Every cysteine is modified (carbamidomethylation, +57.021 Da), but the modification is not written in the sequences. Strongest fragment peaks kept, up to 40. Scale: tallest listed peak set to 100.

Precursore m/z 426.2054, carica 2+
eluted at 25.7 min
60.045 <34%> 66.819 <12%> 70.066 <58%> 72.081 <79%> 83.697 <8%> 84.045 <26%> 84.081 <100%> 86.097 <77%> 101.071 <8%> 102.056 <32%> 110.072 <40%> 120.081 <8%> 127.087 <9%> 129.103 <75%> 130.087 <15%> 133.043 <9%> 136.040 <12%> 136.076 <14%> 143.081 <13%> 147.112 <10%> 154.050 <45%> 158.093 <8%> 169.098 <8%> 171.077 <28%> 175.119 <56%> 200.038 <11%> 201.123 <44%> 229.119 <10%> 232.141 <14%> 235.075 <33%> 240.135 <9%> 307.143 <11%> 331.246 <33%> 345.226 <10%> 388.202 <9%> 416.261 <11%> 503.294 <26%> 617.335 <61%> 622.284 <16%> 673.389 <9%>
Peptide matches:
1. SM(+15.99)NSALGR - 0.99
Chemical formula: C32H58N12O13S
Theoretical neutral mass: 850.3967 Da
Precursor error: -0.5 ppm
Share of listed intensity explained: 33%
Protein match: Aminoacyl tRNA synthase complex-interacting multifunctional protein 2 (Aimp2, Q8R010)
Position in protein: 258-265
Precursor neutral mass: 850.396 Da
Order not shown by the fragments: S1-M2
Peaks accounted for:
60.045 → a1
86.097 → immonium L/I
158.093 → y1-NH3
171.077 → b2-CH4SO
175.119 → y1
232.141 → y2
235.075 → b2
345.226 → y3
416.261 → y4
503.294 → y5
617.335 → y6

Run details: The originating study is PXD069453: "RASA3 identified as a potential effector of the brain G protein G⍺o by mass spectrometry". Sample source (organism): Mus musculus. Recorded for this sample: material: whole brain lysate immunoprecipitate; treatment: control IgG IP; extract: gel plug in-gel tryptic digest. Enzymatic digestion was performed using trypsin. Measured on Q Exactive Plus.